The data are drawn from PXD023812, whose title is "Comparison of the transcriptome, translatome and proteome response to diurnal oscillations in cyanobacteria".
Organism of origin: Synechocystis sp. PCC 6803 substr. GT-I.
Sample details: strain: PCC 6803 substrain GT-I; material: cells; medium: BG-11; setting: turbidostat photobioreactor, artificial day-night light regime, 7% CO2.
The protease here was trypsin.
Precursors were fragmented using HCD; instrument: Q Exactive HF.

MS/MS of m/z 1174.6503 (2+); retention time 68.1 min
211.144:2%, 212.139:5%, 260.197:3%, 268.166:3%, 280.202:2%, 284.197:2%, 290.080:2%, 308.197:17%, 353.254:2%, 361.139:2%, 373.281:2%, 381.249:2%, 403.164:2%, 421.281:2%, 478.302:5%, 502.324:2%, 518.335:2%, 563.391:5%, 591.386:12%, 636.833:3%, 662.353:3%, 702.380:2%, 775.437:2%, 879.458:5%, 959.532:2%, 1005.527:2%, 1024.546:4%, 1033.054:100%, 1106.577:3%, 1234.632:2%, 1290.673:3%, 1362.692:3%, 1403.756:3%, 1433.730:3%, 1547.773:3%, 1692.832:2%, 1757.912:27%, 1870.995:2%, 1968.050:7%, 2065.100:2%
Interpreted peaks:
260.197: y2
373.281: y3
502.324: y4
662.353: y5
775.437: y6
1005.527: y8
1106.577: y9
1234.632: y10
1362.692: y11
1433.730: y12
1547.773: y13
1757.912: y15
879.458: y15++
1870.995: y16
1968.050: y17
2065.100: y18
1033.054: y18++
284.197: b3
381.249: b4
478.302: b5
591.386: b6
1024.546: y18-NH3++
353.254: a4
563.391: a6
211.144: int(IP)
268.166: int(GIP)
290.080: int(C[+57.0215]E)
308.197: int(IPP)
403.164: int(ELC[+57.0215])
421.281: int(IPPL)
518.335: int(PPLPL)
Rank 1: LGIPPLPLNAQQTTELC[+57.0215]ELLK (high, 99%)
Modified residues: carbamidomethylation on C17 | Molecular formula: C105H178N26O32S | Source protein: Aconitate hydratase B (acnB, P74582) | Residues: 15-35 | Neutral mass: 2347.286 Da | Stretches of unproven order: L1-I3, P7-L8, T14-E15, L20-K21